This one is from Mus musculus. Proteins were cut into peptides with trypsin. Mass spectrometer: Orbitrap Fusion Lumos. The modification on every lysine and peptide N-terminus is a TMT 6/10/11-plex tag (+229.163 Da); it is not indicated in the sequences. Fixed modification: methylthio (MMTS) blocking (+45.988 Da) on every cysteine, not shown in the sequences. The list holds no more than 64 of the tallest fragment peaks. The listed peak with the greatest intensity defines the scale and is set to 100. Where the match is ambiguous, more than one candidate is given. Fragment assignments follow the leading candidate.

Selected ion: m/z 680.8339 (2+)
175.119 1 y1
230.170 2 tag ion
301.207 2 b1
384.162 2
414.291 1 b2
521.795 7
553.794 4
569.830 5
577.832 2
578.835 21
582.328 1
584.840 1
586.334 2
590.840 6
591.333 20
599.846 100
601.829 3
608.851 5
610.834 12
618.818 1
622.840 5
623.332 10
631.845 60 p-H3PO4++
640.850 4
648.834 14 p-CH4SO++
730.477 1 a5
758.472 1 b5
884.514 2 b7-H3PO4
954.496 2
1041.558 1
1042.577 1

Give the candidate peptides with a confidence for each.
ALTSRGS[Phospho]M[Oxidation]GR
Probability: 90%
Lower-ranked matches: none close

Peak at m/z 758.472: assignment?
Peak m/z 758.472 -> b5: the first 5 residues (ALTSR), charge 1+.